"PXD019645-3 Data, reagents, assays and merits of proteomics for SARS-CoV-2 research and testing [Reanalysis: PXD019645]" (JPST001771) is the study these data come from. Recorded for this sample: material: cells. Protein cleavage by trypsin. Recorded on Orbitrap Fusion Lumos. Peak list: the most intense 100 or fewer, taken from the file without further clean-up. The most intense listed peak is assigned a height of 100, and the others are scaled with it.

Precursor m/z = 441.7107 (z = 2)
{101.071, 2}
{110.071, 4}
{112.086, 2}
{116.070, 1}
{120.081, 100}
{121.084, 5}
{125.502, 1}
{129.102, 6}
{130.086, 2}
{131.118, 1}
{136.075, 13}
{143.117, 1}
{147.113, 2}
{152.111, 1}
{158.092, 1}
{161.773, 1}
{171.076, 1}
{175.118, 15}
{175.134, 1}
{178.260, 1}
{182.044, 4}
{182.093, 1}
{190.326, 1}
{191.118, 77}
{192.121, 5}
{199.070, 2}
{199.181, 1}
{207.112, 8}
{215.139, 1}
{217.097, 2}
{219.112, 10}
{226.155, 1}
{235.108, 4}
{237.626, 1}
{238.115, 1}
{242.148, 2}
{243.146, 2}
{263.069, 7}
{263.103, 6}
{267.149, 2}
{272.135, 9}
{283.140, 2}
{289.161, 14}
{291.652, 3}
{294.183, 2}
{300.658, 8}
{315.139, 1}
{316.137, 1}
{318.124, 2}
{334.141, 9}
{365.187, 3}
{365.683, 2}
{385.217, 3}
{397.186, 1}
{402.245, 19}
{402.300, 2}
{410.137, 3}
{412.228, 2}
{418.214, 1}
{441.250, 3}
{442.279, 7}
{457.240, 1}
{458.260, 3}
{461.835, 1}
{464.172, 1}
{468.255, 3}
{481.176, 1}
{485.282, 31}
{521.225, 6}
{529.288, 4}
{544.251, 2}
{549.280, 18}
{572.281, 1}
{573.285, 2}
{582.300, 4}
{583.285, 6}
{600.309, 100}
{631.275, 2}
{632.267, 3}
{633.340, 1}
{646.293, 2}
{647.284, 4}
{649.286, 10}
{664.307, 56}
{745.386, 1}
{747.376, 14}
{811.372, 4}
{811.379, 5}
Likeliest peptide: AFDM[+15.9949]INR
Confidence in the match: 99%
PTMs: oxidation on M4; Molecular formula: C37H59N11O12S; Monoisotopic mass: 881.4065 Da; Explained intensity: 77%; Bonds covered: 6 of 6; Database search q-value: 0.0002; Measured neutral mass: 881.407 Da; Order not fixed by the main ion series: none
Fragment matches:
imm R-NH3 112.086
imm F 120.081
imm F isotope 121.084
y1-NH3 158.092
y1 175.118
a2 191.118
a2 isotope 192.121
b2 219.112
internal FD-CO 235.108
internal DM[+15.9949] 263.069
internal FD 263.103
y2-NH3 272.135
y2 289.161
b3 334.141
y3-NH3 385.217
y6-H2O^2+ 397.186
y3 402.245
internal FDM[+15.9949] 410.137
b4 481.176
y4-CH4SO 485.282
y4 549.280
y5-CH4SO 600.309
y5-H2O 646.293
y5-NH3 647.284
y5 664.307
y6-CH4SO 747.376
y6 811.379